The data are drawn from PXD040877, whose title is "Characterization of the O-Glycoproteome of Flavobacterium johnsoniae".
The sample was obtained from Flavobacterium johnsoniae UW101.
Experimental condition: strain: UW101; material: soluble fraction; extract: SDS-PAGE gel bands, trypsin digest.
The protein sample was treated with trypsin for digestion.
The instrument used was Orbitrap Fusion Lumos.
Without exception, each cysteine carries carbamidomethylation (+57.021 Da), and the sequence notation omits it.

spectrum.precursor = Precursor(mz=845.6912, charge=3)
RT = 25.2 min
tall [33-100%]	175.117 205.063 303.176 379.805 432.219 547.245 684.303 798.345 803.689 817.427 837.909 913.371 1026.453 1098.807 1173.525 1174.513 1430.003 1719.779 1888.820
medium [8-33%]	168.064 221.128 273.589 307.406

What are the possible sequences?
* GM[Oxidation]EDIEHHM[Oxidation]LHFLDNHDEQR (prob. 99%)

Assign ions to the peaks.
175.117 is y1 +R, 303.176 is y2 +Q, 432.219 is y3 +E, 547.245 is y4 +D, 684.303 is y5 +H, 798.345 is y6 +N, 913.371 is y7 +D, 1026.453 is y8 +L, 1173.525 is y9 +F, 205.063 is b2 +GM[Oxidation]

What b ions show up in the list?
b2.

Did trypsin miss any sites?
Count: 0.